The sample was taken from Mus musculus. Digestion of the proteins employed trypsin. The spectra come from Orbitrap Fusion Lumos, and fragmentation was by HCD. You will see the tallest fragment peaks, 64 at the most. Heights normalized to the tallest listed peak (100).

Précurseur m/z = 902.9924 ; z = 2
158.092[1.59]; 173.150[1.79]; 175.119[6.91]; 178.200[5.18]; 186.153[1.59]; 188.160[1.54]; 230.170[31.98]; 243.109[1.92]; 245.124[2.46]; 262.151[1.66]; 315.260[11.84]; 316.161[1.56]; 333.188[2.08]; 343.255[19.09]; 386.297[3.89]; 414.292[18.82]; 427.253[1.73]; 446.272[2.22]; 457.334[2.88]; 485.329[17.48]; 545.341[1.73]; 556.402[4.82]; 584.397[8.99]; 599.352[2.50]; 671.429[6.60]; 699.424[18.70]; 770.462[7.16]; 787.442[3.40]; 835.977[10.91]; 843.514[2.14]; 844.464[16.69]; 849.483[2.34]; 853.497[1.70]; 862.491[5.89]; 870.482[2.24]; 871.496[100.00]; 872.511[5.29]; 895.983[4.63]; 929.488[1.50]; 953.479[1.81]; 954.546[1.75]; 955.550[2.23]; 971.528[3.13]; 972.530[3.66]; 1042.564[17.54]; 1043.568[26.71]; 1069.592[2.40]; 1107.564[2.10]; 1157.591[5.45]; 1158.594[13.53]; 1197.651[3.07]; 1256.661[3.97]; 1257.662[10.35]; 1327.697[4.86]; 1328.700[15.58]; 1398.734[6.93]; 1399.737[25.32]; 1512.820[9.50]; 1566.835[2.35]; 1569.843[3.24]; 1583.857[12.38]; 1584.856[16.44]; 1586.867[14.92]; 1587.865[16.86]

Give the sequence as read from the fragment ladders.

The precursor's neutral mass is 1803.970 Da, given m/z 902.9924 and charge 2+.

In the y series, reading runs from the C-terminus and begins at water plus a proton (19.018):
y1 175.119: +156.101 = R
y2 262.151: +87.032 = S
y3 333.188: +71.037 = A
y4 446.272: +113.084 = L/I
y5 545.341: +99.069 = V
y7 787.442: +242.101 = a gap, perhaps N + Q
Step from the last y ion to MH+: 1017.54 = an unassigned stretch

b series, N-terminal end first, starting from the mass of a proton (1.007):
b1 343.255: +342.248 = L/I with the terminal +229.16
b2 414.292: +71.037 = A
b3 485.329: +71.037 = A
b4 584.397: +99.068 = V
b5 699.424: +115.027 = D
b6 770.462: +71.038 = A

Across the two ladders, b 770.462 to the complement of y 787.442: 248.08 = a gap, perhaps M(+15.99) + T

So far the sequence reads (+229.16)-LAAVDA[gap 248.08][gap 242.101]VLASR, with masses in place of the unread parts. Read L as L or I.

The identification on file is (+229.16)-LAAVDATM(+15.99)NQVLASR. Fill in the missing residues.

TM(+15.99) accounts for the 248.08 gap (calc. 248.083).
NQ accounts for the 242.101 gap (calc. 242.102).
Total: 1803.972 Da calculated, 1803.970 Da from the precursor.

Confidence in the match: very high, 99%
What each peak is: 175.119: y1, 262.151: y2, 333.188: y3, 446.272: y4, 545.341: y5, 787.442: y7, 343.255: b1, 414.292: b2, 485.329: b3, 584.397: b4, 699.424: b5, 770.462: b6, 158.092: y1-NH3, 245.124: y2-NH3, 316.161: y3-NH3, 870.482: y8-CH4SO, 971.528: y9-CH4SO, 1042.564: y10-CH4SO, 1157.591: y11-CH4SO, 1256.661: y12-CH4SO, 1327.697: y13-CH4SO, 1398.734: y14-CH4SO, 853.497: b7-H2O, 954.546: b8-CH4SO, 315.260: a1, 386.297: a2, 457.334: a3, 556.402: a4, 671.429: a5, 243.109: internal NQ, 230.170: whole tag, 972.530: y9-CH4SO 13C